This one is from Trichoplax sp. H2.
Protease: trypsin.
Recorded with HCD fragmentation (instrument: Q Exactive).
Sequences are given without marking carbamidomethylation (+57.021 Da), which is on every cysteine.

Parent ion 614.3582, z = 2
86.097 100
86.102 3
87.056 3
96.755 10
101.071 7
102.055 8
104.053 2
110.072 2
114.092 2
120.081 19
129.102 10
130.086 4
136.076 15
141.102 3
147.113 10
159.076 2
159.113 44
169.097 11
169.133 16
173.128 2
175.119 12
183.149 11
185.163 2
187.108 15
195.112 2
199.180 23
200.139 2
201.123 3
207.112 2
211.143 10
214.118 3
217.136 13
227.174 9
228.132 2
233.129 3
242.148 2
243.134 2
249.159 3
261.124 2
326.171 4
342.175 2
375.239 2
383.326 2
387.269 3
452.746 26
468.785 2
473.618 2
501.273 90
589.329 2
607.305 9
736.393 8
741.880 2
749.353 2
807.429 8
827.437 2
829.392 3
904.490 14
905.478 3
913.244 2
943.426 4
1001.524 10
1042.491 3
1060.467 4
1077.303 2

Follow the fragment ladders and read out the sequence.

Converting the precursor at m/z 614.3582 (2+) to neutral mass gives 1226.702 Da.

y series, reading in from the C-terminus, initial value water plus a proton (19.018):
y1 175.119: +156.101 = R
y3 387.269: +212.150 = a gap that fits L/I + V (order open)
y5 589.329: +202.060 = a gap that fits A + M, or D + S (order open)
y6 736.393: +147.064 = F
y7 807.429: +71.036 = A
y8 904.490: +97.061 = P
y9 1001.524: +97.034 = P
Delta (MH+ - last y): 226.19 = a gap consistent with L/I + L/I

These singly charged ions give only part of the sequence: {226.19}PPAF{202.060}{212.150}R.

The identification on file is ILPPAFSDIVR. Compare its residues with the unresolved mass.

IL weighs 226.168, for the gap of 226.19.
SD weighs 202.059, for the gap of 202.060.
IV weighs 212.152, for the gap of 212.150.
The whole peptide comes to 1226.702 Da, against 1226.702 measured.

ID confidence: very strong, 99%
Identified fragments:
  175.119 y1+
  387.269 y3+
  589.329 y5+
  736.393 y6+
  807.429 y7+
  904.490 y8+
  452.746 y8++
  1001.524 y9+
  501.273 y9++
  227.174 b2+
  199.180 a2+
  141.102 PA-CO internal
  169.097 PA internal
  183.149 LP-CO internal
  195.112 PP internal
  211.143 LP internal
  86.097 immonium L/I
  120.081 immonium F